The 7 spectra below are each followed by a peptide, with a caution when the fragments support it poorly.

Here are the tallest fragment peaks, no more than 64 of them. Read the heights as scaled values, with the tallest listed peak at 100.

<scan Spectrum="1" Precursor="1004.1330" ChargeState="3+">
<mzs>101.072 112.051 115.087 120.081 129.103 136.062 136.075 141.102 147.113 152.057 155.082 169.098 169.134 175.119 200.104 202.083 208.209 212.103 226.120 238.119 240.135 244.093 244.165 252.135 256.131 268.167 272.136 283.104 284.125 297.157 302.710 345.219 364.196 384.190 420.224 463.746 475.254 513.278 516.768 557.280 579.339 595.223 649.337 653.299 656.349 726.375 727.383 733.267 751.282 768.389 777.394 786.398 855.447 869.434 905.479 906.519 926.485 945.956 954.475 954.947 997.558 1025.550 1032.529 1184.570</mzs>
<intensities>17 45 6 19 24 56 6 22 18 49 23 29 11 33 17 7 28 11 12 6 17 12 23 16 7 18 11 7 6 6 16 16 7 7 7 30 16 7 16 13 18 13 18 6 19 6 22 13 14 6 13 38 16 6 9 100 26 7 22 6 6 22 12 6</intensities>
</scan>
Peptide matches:
1. RNSAQVAQAVSNASAAQTNSST(ph)PTQDTPK - about even, 55%
2. RNSAQVAQAVSNASAAQTNS(ph)STPTQDTPK - less likely, 10%
3. RNSAQVAQAVSNASAAQTNSS(ph)TPTQDTPK - less likely, 10%
4. RNSAQVAQAVSNASAAQT(ph)NSSTPTQDTPK - less likely, 5%
Positional isomers that this scan does not fully resolve.
Peak annotations (top candidate): imm(Q) (101.072); y1-H2O (129.103); y1 (147.113); y2 (244.165); y3 (345.219); b7²⁺ (364.196); b9²⁺ (463.746); b10²⁺ (513.278); b5 (557.280); b13²⁺ (649.337); b6 (656.349); b7 (727.383); y7-H2O (768.389); y7 (786.398); b8 (855.447); y8-H3PO4 (869.434); b9 (926.485); a10 (997.558); b10 (1025.550)

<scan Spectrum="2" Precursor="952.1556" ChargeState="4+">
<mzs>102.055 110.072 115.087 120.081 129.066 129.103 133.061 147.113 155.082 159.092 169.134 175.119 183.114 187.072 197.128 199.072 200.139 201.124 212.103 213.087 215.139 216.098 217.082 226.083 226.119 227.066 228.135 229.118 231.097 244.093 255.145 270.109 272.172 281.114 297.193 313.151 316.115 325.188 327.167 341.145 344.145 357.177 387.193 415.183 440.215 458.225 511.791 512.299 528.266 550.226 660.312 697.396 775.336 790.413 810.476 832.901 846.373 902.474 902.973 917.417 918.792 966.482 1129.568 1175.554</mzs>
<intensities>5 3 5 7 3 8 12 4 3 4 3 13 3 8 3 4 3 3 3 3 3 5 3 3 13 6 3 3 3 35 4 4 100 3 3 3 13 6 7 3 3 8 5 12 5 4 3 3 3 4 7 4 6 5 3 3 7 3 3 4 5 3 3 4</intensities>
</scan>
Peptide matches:
1. DQLTETNLEQVADDSHPPETETAAS(ph)EAADSWDPR - less likely, 30%
2. DQLTETNLEQVADDS(ph)HPPETETAASEAADSWDPR - less likely, 20%
3. DQLTET(ph)NLEQVADDSHPPETETAASEAADSWDPR - less likely, 15%
4. DQLTETNLEQVADDSHPPETET(ph)AASEAADSWDPR - less likely, 15%
Positional isomers that this scan does not fully resolve.
Peak annotations (top candidate): imm(E) (102.055); imm(H) (110.072); imm(W) (159.092); y1 (175.119); internal AD (187.072); internal LT-H2O (197.128); internal NL-CO (200.139); internal DP (213.087); internal LT (215.139); a2 (216.098); b2-H2O (226.083); b2-NH3 (227.066); internal NL (228.135); internal TE (231.097); b2 (244.093); y2-NH3 (255.145); y2 (272.172); b3 (357.177); b4-H2O (440.215); b4 (458.225); y5 (660.312); y6 (775.336); y7 (846.373); y8 (917.417)

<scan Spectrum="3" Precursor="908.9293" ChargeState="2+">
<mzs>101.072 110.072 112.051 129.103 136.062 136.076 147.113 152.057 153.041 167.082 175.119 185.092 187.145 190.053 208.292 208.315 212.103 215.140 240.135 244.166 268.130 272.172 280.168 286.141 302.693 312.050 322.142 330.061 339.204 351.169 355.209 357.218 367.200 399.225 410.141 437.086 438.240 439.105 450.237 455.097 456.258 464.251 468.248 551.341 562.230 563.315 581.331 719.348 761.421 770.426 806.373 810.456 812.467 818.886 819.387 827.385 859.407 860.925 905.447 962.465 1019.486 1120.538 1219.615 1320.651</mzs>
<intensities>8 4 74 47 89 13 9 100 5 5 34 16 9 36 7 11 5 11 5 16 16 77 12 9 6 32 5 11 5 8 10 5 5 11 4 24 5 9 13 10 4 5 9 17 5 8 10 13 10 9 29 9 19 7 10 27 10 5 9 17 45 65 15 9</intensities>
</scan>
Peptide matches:
1. ITT(ph)TTVTGGVSGSANNTR - about even, 60%
2. ITTT(ph)TVTGGVSGSANNTR - less likely, 30%
Positional isomers that this scan does not fully resolve.
Peak annotations (top candidate): y1 (175.119); a2 (187.145); b2 (215.140); b4-H3PO4 (399.225); y7 (719.348); y8 (806.373); y9 (905.447); y10 (962.465); y11 (1019.486); y12 (1120.538); y13 (1219.615); y14 (1320.651)

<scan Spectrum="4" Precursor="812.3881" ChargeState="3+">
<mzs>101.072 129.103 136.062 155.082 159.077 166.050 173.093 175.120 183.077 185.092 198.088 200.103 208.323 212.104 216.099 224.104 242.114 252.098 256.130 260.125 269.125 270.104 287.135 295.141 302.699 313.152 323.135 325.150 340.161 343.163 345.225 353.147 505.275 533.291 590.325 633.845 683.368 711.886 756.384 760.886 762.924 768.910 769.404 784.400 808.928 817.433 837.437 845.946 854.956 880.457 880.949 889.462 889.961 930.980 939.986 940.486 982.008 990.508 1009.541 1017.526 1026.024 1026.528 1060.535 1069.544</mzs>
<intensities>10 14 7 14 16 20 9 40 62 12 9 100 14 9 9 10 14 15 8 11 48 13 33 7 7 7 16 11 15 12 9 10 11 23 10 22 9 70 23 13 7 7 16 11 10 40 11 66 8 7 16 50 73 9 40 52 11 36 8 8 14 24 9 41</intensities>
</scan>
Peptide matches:
1. AQSATTSGPNGVSGLPRPGS(ph)GMGLR - almost certain, 99%
Peak annotations: imm(Q) (101.072); internal GP (155.082); internal SA (159.077); internal AT (173.093); y1 (175.120); b2-NH3 (183.077); internal QS-H2O (198.088); b2 (200.103); internal PN (212.104); internal QS (216.099); internal SGP-H2O (224.104); internal SGP (242.114); internal SAT (260.125); b3-H2O (269.125); b3-NH3 (270.104); b3 (287.135); b4-H2O (340.161); internal TSGP (343.163); y3 (345.225); y10-H3PO4²⁺ (505.275); y5 (533.291); y12-H3PO4²⁺ (590.325); y13-H3PO4²⁺ (633.845); y14-H3PO4²⁺ (683.368); y15-H3PO4²⁺ (711.886); y8-H3PO4 (756.384); y15²⁺ (760.886); y16-H3PO4²⁺ (768.910); y17-H3PO4²⁺ (817.433); y18-H3PO4²⁺ (845.946); y19-H3PO4²⁺ (889.462); y19-H3PO4²⁺ isotope (889.961); y20-H3PO4²⁺ (939.986); y20-H3PO4²⁺ isotope (940.486); y21-H3PO4²⁺ (990.508); y10-H3PO4 (1009.541); y22-H3PO4²⁺ (1026.024); y22-H3PO4²⁺ isotope (1026.528); y23-H3PO4²⁺ (1069.544)

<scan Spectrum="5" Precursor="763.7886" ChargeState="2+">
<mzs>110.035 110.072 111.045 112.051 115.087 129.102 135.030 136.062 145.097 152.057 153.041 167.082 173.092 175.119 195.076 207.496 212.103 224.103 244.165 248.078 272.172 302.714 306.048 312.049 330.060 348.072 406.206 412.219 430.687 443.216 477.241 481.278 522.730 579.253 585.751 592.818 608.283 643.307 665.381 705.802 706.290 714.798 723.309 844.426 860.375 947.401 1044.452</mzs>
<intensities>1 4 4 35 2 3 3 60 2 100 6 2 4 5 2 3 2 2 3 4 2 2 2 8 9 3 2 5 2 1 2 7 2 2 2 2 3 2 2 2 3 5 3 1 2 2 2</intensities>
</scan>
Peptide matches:
1. SGNGS(ph)PSHDMASSGR - highly likely, 85%
Peak annotations: imm(H) (110.072); y1 (175.119); y4 (406.206); y8²⁺ (430.687); y5 (477.241); y10²⁺ (522.730); y12-H3PO4²⁺ (585.751); y6 (608.283); b8-H3PO4 (706.290); parent-H3PO4²⁺ (714.798); y7 (723.309); y8 (860.375); y9 (947.401); y10 (1044.452)

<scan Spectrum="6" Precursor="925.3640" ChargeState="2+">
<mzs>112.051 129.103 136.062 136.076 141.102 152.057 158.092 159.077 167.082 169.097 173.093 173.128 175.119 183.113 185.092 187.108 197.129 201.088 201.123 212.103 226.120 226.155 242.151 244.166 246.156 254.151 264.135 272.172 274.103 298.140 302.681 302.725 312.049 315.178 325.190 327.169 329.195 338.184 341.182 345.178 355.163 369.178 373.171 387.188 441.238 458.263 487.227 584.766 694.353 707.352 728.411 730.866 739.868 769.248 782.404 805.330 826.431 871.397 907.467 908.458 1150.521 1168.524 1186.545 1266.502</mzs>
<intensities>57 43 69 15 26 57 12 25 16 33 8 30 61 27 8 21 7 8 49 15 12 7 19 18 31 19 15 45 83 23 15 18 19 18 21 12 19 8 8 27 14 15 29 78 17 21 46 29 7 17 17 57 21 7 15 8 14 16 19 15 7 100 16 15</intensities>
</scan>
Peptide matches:
1. LSADVPAES(ph)LSDGDS(ph)AR - about even, 60%
2. LSADVPAESLS(ph)DGDS(ph)AR - less likely, 35%
Positional isomers that this scan does not fully resolve.
Peak annotations (top candidate): y1-NH3 (158.092); a2 (173.128); y1 (175.119); b2-H2O (183.113); b2 (201.123); a3 (244.166); y2 (246.156); b3-H2O (254.151); internal SAD (274.103); internal PAE (298.140); y3-H3PO4 (315.178); b4-H2O (369.178); internal SADV (373.171); b4 (387.188); y5-H3PO4 (487.227); y7-H2O (769.248); y12-H3PO4 (1266.502)

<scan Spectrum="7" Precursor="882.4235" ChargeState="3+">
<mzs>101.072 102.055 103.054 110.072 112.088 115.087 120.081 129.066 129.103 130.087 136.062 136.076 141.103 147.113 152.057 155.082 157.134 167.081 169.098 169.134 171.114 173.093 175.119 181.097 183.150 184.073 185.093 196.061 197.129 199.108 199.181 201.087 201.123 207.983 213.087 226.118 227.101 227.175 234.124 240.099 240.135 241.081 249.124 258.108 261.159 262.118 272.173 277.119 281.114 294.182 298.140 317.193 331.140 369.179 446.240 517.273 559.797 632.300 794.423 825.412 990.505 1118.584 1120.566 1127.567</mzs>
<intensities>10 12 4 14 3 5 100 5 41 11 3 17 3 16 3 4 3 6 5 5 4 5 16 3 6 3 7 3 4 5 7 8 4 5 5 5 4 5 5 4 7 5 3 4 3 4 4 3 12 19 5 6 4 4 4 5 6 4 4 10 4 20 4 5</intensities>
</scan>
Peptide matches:
1. S(ph)STPSRIESNFQIPVLRDEDFK - less likely, 20%
2. SST(ph)PSRIESNFQIPVLRDEDFK - less likely, 15%
3. SS(ph)TPSRIESNFQIPVLRDEDFK - less likely, 10%
4. SSTPS(ph)RIESNFQIPVLRDEDFK - less likely, 5%
Positional isomers that this scan does not fully resolve.
Peak annotations (top candidate): imm(Q) (101.072); imm(E) (102.055); imm(R-NH3) (112.088); imm(F) (120.081); y1-H2O (129.103); y1-NH3 (130.087); y1 (147.113); b3-H3PO4 (258.108); y2 (294.182); y9²⁺ (559.797); y9 (1118.584); b20-H3PO4²⁺ (1127.567)

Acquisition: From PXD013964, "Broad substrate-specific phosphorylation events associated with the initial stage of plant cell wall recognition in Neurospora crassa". The sample is from Neurospora crassa. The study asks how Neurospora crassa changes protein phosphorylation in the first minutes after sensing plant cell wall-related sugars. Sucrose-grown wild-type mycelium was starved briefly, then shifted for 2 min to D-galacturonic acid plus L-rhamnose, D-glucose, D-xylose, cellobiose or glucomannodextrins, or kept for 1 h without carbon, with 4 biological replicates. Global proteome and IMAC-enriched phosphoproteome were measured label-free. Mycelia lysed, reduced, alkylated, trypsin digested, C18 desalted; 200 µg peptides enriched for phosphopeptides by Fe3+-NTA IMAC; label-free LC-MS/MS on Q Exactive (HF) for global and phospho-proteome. Protease: trypsin.